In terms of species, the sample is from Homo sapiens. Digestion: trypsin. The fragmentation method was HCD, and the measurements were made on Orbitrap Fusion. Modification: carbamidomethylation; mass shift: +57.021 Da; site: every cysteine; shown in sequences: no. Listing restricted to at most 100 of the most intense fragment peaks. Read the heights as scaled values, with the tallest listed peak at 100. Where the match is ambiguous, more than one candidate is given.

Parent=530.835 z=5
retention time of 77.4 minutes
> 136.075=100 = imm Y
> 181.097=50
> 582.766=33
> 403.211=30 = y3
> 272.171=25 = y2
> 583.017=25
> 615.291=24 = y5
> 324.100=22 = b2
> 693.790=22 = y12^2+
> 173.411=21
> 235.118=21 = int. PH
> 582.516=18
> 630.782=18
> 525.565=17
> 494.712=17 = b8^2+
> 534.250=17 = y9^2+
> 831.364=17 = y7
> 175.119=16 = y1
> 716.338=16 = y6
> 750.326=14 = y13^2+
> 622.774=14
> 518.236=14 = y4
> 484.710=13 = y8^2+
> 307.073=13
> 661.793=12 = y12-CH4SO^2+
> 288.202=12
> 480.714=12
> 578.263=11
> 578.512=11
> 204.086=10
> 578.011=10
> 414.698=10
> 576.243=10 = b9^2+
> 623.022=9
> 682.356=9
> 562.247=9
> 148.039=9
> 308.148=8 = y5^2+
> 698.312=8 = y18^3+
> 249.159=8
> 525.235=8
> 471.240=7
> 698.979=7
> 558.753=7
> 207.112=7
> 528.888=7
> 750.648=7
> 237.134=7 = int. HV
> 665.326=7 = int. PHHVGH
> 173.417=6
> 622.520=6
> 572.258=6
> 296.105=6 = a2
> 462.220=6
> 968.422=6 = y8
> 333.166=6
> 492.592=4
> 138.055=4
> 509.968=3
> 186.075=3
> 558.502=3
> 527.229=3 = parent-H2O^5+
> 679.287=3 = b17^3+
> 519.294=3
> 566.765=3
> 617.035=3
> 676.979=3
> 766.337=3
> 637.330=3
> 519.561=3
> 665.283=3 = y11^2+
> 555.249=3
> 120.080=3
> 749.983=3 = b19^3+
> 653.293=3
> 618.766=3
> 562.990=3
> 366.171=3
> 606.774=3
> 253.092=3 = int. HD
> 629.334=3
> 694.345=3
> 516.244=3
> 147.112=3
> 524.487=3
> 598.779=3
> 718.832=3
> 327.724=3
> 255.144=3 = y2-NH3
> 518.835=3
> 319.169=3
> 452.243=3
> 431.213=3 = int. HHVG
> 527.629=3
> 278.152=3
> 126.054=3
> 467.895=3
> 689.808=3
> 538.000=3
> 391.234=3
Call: YCPHHVGHYLGM[+15.9949]DVHDTPDMPR, 99%
Molecular formula: C114H164N34O34S3 | Monoisotopic mass: 2649.1311 Da | Share of listed intensity explained: 46% | Bonds covered: 15 of 21 | Observed mass: 2649.139 Da